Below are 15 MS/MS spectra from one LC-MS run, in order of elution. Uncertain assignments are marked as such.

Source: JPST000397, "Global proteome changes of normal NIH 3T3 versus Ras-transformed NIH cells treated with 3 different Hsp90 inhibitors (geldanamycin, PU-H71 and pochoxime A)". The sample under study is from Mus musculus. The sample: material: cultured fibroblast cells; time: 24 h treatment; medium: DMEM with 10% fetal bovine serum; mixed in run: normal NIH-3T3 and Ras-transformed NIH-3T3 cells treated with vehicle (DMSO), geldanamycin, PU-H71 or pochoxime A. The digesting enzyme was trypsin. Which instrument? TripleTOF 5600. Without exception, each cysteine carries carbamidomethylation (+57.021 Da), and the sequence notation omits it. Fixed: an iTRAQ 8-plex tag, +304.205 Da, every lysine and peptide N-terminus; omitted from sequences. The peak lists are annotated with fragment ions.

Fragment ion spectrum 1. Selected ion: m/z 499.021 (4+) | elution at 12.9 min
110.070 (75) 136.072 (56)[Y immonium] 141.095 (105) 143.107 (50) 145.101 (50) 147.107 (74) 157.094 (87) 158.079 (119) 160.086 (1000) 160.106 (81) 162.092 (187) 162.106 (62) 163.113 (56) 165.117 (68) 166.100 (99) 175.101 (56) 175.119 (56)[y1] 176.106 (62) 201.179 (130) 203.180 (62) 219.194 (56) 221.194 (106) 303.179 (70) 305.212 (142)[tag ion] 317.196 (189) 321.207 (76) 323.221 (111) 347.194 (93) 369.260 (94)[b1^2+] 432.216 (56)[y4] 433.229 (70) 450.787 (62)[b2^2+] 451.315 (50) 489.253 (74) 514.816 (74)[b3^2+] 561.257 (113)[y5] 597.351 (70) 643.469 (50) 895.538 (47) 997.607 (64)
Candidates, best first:
#1 KYQM[+15.9949]TGVEEGAR [0.90]

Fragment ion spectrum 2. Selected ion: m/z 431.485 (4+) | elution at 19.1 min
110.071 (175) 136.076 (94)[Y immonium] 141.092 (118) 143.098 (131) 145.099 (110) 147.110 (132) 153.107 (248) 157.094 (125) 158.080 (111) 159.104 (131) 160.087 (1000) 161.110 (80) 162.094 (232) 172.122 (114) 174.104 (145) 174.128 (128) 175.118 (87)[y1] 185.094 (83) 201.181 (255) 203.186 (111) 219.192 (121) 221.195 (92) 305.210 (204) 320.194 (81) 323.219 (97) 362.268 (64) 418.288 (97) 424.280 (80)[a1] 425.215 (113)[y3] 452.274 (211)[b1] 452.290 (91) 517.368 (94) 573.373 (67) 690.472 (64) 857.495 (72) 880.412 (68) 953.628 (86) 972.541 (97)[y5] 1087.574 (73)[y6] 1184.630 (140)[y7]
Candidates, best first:
#1 FSPDDKYSR [0.80]
#2 M[+15.9949]AIDDKYSR [0.20]

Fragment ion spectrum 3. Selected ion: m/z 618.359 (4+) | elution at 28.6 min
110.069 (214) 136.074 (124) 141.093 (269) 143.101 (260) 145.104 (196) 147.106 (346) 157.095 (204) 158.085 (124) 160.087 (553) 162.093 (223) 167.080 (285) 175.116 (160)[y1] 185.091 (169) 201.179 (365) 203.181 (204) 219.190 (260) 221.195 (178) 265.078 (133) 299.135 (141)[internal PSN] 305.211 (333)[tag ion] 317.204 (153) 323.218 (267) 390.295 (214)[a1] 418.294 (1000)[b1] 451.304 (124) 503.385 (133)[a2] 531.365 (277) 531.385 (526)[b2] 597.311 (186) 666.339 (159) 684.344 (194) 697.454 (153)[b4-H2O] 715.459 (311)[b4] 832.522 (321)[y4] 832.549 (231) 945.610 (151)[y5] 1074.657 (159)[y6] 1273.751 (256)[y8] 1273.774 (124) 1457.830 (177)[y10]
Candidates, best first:
#1 LLPSPSNPSAQELPQKR [0.99]

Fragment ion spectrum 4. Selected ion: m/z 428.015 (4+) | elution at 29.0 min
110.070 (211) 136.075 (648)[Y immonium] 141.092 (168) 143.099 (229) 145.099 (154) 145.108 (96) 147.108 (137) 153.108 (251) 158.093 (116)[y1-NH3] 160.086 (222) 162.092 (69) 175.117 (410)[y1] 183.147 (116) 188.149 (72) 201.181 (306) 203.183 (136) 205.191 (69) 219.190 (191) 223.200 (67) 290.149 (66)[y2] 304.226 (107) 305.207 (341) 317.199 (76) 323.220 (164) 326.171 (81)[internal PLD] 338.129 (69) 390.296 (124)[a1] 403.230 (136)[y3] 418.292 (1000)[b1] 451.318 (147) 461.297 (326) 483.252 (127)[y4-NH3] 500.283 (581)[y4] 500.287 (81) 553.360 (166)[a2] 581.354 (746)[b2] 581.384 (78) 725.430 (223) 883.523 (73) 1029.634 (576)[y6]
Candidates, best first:
#1 IYVPKPLDR [0.99]

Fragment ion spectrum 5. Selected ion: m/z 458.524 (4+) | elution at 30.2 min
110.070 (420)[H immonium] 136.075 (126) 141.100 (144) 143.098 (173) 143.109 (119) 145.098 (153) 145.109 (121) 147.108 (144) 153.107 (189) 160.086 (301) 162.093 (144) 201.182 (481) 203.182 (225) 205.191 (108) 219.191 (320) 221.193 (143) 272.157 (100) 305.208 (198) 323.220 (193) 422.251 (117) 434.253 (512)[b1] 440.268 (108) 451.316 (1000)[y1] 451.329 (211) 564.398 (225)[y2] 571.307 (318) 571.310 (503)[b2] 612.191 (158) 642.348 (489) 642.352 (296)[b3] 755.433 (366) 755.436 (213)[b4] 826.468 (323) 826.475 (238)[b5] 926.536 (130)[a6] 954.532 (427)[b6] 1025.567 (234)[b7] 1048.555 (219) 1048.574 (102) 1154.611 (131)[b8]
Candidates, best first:
#1 EHALAQAELLK [0.99]

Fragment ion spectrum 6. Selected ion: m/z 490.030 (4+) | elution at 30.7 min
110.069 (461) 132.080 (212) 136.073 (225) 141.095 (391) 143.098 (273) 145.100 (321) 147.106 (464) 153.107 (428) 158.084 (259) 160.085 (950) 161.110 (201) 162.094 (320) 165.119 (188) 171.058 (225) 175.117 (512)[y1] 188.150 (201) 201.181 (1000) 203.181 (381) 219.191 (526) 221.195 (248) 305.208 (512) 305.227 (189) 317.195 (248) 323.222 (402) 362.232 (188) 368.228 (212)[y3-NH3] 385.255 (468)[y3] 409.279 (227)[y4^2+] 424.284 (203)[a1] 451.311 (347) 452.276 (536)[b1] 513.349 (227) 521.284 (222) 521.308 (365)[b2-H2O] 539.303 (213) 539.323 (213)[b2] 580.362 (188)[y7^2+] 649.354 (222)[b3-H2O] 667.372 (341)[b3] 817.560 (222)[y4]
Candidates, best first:
#1 FSQMVQDKPLR [0.99]

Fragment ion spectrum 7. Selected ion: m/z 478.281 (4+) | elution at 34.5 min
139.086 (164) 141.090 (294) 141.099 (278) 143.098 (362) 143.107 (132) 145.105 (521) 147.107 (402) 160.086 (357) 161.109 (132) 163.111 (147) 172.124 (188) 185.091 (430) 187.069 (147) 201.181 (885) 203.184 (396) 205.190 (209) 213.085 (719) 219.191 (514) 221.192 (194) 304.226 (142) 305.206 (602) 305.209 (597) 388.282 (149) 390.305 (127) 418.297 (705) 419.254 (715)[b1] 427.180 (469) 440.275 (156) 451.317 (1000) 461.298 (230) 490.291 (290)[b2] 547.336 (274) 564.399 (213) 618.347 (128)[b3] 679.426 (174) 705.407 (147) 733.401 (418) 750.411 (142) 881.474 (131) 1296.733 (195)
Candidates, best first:
#1 NAQAMADALLKR [0.45]
#2 LLTAGDPTASDLK [0.15]

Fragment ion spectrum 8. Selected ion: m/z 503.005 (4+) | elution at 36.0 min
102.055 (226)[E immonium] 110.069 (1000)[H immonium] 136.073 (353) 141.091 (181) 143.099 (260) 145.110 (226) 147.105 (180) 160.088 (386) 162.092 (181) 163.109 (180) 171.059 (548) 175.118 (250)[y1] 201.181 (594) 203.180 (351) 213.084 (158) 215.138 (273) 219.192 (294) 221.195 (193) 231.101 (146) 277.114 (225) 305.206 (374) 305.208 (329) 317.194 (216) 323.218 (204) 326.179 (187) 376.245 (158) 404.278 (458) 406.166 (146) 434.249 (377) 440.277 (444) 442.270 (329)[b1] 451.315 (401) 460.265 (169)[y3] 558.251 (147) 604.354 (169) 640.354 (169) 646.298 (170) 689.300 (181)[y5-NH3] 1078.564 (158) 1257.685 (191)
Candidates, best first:
#1 HFEELETIMDRER [0.90]

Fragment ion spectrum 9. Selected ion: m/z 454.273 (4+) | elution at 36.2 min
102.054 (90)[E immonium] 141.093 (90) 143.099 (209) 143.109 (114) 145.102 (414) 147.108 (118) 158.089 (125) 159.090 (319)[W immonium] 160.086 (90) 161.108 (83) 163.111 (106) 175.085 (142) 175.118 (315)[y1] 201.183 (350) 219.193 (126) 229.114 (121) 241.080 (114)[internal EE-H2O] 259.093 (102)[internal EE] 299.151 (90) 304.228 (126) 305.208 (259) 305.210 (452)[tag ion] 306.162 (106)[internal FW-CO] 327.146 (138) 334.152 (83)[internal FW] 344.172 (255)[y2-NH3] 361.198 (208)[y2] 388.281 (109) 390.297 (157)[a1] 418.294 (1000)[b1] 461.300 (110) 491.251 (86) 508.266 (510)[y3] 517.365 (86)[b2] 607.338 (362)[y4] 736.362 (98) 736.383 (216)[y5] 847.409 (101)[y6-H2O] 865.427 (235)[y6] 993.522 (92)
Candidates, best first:
#1 LVKEEVFWR [0.99]

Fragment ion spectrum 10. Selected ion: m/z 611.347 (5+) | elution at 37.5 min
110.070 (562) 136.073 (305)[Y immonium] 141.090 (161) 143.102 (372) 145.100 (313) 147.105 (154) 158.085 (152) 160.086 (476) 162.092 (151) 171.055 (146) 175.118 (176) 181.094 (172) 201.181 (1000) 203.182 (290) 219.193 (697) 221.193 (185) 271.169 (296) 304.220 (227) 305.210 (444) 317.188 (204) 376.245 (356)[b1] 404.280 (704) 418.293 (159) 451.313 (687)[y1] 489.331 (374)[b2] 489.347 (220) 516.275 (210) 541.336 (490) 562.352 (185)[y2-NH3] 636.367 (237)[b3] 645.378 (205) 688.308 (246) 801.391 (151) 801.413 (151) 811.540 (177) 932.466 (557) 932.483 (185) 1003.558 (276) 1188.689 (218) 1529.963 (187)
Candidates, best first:
#1 ALM[+15.9949]TVGKEPFPTIYVDSQK [0.60]

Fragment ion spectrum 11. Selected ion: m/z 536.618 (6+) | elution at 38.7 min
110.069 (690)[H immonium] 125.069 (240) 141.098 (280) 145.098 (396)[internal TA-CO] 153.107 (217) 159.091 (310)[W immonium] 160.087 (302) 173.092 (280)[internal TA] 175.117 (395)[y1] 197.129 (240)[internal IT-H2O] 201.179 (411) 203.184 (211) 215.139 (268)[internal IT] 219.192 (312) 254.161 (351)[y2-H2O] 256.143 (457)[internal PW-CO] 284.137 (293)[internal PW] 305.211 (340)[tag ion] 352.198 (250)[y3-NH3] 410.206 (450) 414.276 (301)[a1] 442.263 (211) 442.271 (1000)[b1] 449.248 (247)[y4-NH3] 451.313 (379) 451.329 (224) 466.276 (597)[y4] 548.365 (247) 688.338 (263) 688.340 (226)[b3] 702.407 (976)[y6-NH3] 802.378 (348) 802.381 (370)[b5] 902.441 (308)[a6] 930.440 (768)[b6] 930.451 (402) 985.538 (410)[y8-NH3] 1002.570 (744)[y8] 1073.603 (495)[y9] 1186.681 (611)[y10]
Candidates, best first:
#1 HMDGGQIDGQEITATAVLAPWPRPPPR [0.90]

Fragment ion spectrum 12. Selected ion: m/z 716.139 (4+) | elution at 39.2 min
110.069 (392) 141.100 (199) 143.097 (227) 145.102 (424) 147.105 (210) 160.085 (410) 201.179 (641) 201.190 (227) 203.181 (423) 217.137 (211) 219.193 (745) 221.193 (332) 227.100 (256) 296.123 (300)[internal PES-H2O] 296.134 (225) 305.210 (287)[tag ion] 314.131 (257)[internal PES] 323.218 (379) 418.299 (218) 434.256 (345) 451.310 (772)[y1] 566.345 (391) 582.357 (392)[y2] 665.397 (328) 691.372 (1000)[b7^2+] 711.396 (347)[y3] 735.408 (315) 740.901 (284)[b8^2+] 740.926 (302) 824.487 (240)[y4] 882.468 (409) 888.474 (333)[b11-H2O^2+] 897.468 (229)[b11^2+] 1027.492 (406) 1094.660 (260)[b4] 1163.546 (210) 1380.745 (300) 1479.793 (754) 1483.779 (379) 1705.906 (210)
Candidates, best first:
#1 KEVEGDDVPESIMLEMK [0.95]

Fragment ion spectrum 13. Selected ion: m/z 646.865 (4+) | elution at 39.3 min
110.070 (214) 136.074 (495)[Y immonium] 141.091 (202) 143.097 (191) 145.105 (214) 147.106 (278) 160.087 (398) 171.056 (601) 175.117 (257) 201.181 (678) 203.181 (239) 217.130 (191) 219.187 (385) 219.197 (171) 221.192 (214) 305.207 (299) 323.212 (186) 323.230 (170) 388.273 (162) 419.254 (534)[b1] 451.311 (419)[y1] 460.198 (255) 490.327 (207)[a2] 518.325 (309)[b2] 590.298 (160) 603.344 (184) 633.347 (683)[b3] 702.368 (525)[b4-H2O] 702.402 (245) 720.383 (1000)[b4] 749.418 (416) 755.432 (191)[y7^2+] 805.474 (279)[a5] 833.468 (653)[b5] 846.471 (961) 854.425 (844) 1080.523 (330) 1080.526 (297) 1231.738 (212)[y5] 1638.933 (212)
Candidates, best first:
#1 NVDSILEDYANYKK [0.99]

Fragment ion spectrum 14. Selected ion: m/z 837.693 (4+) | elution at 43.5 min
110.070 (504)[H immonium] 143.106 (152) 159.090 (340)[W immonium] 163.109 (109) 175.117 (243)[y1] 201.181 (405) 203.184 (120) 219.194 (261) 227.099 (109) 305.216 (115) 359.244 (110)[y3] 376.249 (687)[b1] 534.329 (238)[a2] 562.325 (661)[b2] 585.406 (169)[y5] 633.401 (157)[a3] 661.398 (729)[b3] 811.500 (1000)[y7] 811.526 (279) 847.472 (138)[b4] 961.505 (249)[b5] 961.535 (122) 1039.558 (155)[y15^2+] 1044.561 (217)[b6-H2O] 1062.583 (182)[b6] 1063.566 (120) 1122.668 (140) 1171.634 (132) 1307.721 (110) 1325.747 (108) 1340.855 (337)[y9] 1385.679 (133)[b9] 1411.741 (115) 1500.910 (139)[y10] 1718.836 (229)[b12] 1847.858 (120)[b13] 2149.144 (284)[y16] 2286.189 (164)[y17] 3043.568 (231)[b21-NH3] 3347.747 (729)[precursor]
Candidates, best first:
#1 AWVWNTHADFADECPKPELLAIR [0.99]

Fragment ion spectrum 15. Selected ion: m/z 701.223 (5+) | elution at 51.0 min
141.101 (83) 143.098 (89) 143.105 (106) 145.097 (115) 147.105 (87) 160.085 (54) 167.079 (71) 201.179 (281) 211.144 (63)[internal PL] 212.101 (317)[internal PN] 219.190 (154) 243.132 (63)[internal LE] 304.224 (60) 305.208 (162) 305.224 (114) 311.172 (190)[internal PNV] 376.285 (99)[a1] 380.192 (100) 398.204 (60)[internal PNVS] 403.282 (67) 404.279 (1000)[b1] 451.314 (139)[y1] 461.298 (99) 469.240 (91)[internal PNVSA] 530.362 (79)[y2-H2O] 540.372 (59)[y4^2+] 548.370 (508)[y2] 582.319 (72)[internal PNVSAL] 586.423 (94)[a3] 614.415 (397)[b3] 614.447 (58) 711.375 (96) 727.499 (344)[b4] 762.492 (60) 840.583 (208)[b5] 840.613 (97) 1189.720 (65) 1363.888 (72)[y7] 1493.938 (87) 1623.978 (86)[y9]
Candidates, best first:
#1 VPLLLPNVSALESQIEMGNIVKPK [0.90]